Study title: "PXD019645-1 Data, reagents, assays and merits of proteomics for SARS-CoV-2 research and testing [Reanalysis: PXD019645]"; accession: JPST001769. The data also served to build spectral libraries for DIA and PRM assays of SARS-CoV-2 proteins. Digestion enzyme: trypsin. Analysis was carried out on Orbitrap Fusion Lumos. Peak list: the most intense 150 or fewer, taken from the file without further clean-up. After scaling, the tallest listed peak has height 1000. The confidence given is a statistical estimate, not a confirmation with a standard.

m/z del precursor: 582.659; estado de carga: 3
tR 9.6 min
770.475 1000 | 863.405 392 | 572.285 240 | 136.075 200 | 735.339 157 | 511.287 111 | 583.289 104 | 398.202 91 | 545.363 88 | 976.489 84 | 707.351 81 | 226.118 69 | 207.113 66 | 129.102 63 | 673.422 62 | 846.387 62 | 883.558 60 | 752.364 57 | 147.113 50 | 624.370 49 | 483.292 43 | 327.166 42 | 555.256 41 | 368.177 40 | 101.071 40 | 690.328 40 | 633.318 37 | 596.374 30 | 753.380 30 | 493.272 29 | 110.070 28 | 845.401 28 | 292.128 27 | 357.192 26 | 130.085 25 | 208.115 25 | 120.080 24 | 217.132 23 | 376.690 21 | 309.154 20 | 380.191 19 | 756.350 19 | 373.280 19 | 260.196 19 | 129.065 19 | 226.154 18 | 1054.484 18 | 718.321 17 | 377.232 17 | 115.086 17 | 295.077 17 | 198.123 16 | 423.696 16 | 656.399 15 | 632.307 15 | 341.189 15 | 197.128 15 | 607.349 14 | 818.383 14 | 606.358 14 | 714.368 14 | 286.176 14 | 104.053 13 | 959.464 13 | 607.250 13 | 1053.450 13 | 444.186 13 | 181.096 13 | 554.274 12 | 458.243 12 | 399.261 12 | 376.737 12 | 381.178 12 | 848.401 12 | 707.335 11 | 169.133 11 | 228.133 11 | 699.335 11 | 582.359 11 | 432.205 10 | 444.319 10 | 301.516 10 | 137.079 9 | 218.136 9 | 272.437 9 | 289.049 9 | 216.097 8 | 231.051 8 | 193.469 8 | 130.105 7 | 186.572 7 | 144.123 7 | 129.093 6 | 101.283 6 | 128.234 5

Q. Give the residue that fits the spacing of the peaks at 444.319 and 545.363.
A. Gap of 101.044 observed, consistent with residue mass 101.048 for threonine (T).

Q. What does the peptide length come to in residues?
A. The peptide is 15 residues long.

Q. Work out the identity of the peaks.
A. 147.113 (y1), 260.196 (y2), 373.280 (y3), 444.319 (y4), 545.363 (y5), 673.422 (y6), 770.475 (y7), 883.558 (y8), 226.154 (b2), 357.192 (b3), 458.243 (b4), 572.285 (b5), 368.177 (b6^2+), 863.405 (b7), 432.205 (b7^2+), 976.489 (b8), 129.102 (y1-H2O), 130.085 (y1-NH3), 656.399 (y6-NH3), 376.737 (y7-H2O^2+), 377.232 (y7-NH3^2+), 554.274 (b5-H2O), 555.256 (b5-NH3), 718.321 (b6-NH3), 845.401 (b7-H2O), 423.696 (b7-NH3^2+), 959.464 (b8-NH3), 198.123 (internal PQ-CO), 216.097 (internal TN), 226.118 (internal PQ), 286.176 (internal TAL), 292.128 (internal YQ), 309.154 (internal PQT-H2O), 327.166 (internal PQT), 398.202 (internal PQTA), 399.261 (internal TALL), 511.287 (internal PQTAL), 607.250 (internal PMTNY), 624.370 (internal PQTALL), 101.071 (imm. Q), 104.053 (imm. M), 136.075 (imm. Y), 130.105 (y1-H2O isotope), 137.079 (imm. Y isotope)

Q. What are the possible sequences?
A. KPMTNYQIPQTALLK, 99%

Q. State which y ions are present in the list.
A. y1, y2, y3, y4, y5, y6, y7 and y8.

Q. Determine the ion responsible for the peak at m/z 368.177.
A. The ion observed at m/z 368.177 is b6^2+. It represents the first 6 residues (KPMTNY), charge 2+.